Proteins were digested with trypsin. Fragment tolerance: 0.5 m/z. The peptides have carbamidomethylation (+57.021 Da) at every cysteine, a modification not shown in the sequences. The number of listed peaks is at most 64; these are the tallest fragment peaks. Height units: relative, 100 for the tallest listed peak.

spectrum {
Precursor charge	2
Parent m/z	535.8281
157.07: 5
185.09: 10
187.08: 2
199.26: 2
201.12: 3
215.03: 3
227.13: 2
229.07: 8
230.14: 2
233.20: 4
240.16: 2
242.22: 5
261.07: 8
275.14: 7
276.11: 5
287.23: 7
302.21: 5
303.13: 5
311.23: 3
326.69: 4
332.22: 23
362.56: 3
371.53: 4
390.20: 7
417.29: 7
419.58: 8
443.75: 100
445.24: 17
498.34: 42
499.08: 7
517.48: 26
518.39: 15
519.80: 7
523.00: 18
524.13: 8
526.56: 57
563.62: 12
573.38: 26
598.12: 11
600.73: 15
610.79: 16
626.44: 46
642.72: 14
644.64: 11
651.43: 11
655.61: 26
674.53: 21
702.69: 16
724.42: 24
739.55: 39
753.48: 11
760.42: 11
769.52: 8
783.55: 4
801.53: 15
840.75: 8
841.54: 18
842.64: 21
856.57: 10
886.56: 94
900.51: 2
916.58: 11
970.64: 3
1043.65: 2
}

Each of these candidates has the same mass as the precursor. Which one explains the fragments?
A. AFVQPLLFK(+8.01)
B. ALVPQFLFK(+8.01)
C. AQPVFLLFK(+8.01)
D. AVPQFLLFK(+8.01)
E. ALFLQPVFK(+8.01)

E, namely ALFLQPVFK(+8.01). Matched b and y fragment ions: 4 for A, 6 for B, 3 for C, 4 for D and 12 for E.

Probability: 0.99
Annotated peaks:
443.75 → y7++
886.56 → y7
526.56 → precursor-H2O++
626.44 → y5
498.34 → y4
739.55 → y6
573.38 → b5
332.22 → b3
445.24 → b4
916.58 → b8
185.09 → b2
769.52 → b7
417.29 → a4
302.21 → y2
157.07 → a2